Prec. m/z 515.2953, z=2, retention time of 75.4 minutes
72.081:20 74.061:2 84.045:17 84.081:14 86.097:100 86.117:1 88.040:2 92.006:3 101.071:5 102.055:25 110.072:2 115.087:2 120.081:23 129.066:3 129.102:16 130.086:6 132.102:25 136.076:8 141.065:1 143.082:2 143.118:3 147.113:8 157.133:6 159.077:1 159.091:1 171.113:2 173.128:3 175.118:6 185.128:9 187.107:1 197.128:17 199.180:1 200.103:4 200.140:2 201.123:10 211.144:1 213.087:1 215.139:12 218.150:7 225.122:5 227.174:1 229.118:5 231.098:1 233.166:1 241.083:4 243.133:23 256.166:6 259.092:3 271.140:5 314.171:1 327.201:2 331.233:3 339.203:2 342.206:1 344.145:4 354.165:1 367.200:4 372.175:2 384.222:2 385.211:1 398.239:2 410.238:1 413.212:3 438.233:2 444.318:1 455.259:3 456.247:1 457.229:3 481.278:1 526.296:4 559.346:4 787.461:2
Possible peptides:
  ELDLDIIAK: 99%
Modified residues: none | Formula: C46H80N10O16 | Calculated monoisotopic mass: 1028.5754 Da | Matched intensity: 60% | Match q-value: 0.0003 | Protein match: AAA+ ATPase domain-containing protein (PANT1444_LOCUS16440, A0A7S0HTR0) | Residues: 89-97 | Protein's organism: Phaeocystis antarctica | Measured neutral mass: 1028.576 Da
Matched peaks: 84.045 -> Imm-E-H2O; 84.081 -> Imm-K-NH3; 86.097 -> Imm-L/I; 88.040 -> Imm-D; 102.055 -> a1; 129.102 -> y1-H2O; 130.086 -> y1-NH3; 147.113 -> y1; 157.133 -> internal IA-CO; 185.128 -> internal IA; 199.180 -> internal II-CO; 200.140 -> y2-H2O; 201.123 -> y2-NH3; 215.139 -> a2; 218.150 -> y2; 225.122 -> b2-H2O; 227.174 -> internal II; 229.118 -> internal LD; 243.133 -> b2; 331.233 -> y3; 344.145 -> internal DLD; 444.318 -> y4; 457.229 -> internal LDLD; 559.346 -> y5; 787.461 -> y7

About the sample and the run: Material from Phaeocystis antarctica was analysed. Protein digestion was performed with trypsin. Source instrument: Q Exactive.